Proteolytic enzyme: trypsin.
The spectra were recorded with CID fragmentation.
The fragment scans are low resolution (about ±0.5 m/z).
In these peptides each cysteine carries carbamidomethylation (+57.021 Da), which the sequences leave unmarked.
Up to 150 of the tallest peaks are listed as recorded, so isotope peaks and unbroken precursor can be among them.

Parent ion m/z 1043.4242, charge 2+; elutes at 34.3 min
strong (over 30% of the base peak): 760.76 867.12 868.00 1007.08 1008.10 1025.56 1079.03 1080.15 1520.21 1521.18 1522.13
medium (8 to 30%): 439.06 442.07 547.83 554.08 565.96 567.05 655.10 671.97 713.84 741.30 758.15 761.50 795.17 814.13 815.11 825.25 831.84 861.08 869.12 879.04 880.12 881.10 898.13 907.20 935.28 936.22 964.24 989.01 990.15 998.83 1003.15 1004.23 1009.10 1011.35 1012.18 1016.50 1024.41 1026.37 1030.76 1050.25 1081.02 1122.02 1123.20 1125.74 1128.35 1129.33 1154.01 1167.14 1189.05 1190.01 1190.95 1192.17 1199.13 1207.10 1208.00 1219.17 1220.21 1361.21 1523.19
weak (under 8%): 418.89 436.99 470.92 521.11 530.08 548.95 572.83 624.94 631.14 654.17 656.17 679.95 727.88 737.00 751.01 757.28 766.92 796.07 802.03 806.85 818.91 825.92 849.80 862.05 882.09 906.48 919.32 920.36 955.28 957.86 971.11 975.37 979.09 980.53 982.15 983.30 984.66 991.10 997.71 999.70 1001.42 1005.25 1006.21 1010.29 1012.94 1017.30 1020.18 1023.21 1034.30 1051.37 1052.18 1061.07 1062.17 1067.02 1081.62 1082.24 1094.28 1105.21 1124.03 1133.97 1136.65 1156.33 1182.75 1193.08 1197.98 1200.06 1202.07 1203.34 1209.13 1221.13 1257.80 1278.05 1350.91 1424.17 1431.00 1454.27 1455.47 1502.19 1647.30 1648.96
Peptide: SGEYEPSEQPDPDTDYEK
Estimated probability: 99%
Modified residues: none
Formula: C88H124N20O39
Theoretical neutral mass: 2084.8335 Da
Mass error: +0.2 ppm
Intensity explained: 41%
Bond coverage: 9 of 17
Stretches of unproven order: S1-Y4, P6-E8, P12-D13, Y16-K18
Explained peaks: 1521.18 (y13 isotope), 1079.03 (y9), 1520.21 (y13), 1080.15 (y9 isotope), 1007.08 (b9), 867.12 (y7), 760.76 (y13++), 1008.10 (b9 isotope), 1219.17 (b11), 565.96 (b5), 879.04 (b8), 1220.21 (b11 isotope), 655.10 (y5), 825.25 (y14++), 1207.10 (y10), 861.08 (b8-H2O), 439.06 (y3), 1208.00 (y10 isotope), 554.08 (y4), 656.17 (y5 isotope), 418.89 (b4-H2O), 1062.17 (y9-NH3), 436.99 (b4), 982.15 (y8), 979.09 (a9), 1647.30 (b15)